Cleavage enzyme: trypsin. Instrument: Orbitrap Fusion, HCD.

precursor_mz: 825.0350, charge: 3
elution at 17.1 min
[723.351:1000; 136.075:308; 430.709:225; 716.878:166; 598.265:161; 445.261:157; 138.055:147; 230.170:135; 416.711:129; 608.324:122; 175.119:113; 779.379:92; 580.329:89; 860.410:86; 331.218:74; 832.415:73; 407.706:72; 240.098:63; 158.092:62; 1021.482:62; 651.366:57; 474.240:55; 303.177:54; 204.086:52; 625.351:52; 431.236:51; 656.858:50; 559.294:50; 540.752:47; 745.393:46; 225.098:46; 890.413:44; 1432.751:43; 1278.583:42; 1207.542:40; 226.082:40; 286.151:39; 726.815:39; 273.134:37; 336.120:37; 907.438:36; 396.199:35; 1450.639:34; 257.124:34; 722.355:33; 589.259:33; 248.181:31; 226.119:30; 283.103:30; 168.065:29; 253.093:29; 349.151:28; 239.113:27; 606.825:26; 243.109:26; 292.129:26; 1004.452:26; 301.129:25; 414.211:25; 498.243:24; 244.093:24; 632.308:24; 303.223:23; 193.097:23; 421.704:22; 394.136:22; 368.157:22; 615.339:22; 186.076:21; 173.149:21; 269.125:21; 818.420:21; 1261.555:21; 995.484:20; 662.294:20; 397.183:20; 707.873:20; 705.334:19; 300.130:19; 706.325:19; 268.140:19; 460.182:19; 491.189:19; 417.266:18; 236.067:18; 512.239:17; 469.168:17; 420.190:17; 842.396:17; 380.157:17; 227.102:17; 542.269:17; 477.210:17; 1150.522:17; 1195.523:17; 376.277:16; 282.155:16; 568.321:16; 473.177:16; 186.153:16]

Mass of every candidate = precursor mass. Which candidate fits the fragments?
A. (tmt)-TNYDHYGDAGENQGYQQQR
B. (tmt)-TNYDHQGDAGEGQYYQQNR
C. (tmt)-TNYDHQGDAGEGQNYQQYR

Choice A ((tmt)-TNYDHYGDAGENQGYQQQR).

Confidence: 99%
Peaks accounted for: b4 at 723.351; imm(Y) at 136.075; b5 2+ at 430.709; b8 2+ at 598.265; b2 at 445.261; intact tag at 230.170; b3 at 608.324; y1 at 175.119; y6 at 779.379; a3 at 580.329; b5 at 860.410; b1 at 331.218; a5 at 832.415; y1-NH3 at 158.092; y8 at 1021.482; y2 at 303.177; y3 at 431.236; y4 at 559.294; b7 2+ at 540.752; DH-CO internal at 225.098; y7-NH3 at 890.413; y11 at 1278.583; y10 at 1207.542; EN-H2O internal at 226.082; y2-NH3 at 286.151; b11 2+ at 726.815; HY-CO internal at 273.134; YGD internal at 336.120; y7 at 907.438; y13 at 1450.639; QQ internal at 257.124; y5 at 722.355; b8-H2O 2+ at 589.259; DH internal at 253.093; QGY internal at 349.151; NQ internal at 243.109; YQ internal at 292.129; y8-NH3 at 1004.452; HY internal at 301.129; y3-NH3 at 414.211; EN internal at 244.093; a1 at 303.223; b5-H2O 2+ at 421.704; y11-NH3 at 1261.555; b10 2+ at 662.294; b4-H2O at 705.334; NQG internal at 300.130; b4-NH3 at 706.325; a2 at 417.266; b6 2+ at 512.239; YQQ internal at 420.190; b5-H2O at 842.396; y4-NH3 at 542.269; QGYQ internal at 477.210; y9 at 1150.522; b8 at 1195.523; DHYG internal at 473.177